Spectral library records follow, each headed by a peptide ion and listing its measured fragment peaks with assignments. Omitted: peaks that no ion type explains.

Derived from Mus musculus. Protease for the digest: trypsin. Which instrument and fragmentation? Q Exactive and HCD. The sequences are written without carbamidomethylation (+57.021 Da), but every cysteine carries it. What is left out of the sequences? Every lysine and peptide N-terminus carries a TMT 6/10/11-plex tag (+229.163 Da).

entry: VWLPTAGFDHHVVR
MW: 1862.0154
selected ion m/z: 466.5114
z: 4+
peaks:
m/z = 110.071, y = 690, ion = imm H
m/z = 120.081, y = 342, ion = imm F
m/z = 145.097, y = 156, ion = int TA-CO
m/z = 155.081, y = 101, ion = int TA-H2O
m/z = 158.092, y = 45, ion = y1-NH3
m/z = 159.091, y = 174, ion = imm W
m/z = 171.112, y = 212, ion = int PT-CO
m/z = 173.092, y = 77, ion = int TA
m/z = 175.119, y = 424, ion = y1
m/z = 181.097, y = 142, ion = int PT-H2O
m/z = 199.107, y = 110, ion = int PT
m/z = 209.139, y = 69, ion = int HV-CO
m/z = 225.098, y = 44, ion = int DH-CO
m/z = 230.113, y = 45, ion = int TAG
m/z = 230.170, y = 464, ion = intact tag
m/z = 237.134, y = 100, ion = int HV
m/z = 253.093, y = 48, ion = int DH
m/z = 255.660, y = 150, ion = y4++
m/z = 274.187, y = 181, ion = y2
m/z = 275.124, y = 71, ion = int HH
m/z = 301.243, y = 345, ion = a1
m/z = 324.190, y = 238, ion = y5++
m/z = 329.238, y = 999, ion = b1
m/z = 373.255, y = 286, ion = y3
m/z = 381.703, y = 67, ion = y6++
m/z = 455.237, y = 43, ion = y7++
m/z = 474.743, y = 46, ion = y8-H2O++
m/z = 483.748, y = 155, ion = y8++
m/z = 487.322, y = 165, ion = a2
m/z = 510.262, y = 43, ion = y9-H2O++
m/z = 510.314, y = 421, ion = y4
m/z = 515.317, y = 998, ion = b2
m/z = 519.267, y = 107, ion = y9++
m/z = 569.790, y = 60, ion = y10++
m/z = 600.406, y = 96, ion = a3
m/z = 628.401, y = 316, ion = b3
m/z = 647.372, y = 389, ion = y5
m/z = 762.399, y = 126, ion = y6
m/z = 966.488, y = 131, ion = y8
m/z = 1037.526, y = 75, ion = y9
m/z = 1138.575, y = 51, ion = y10
$$$$
P(correct): 0.99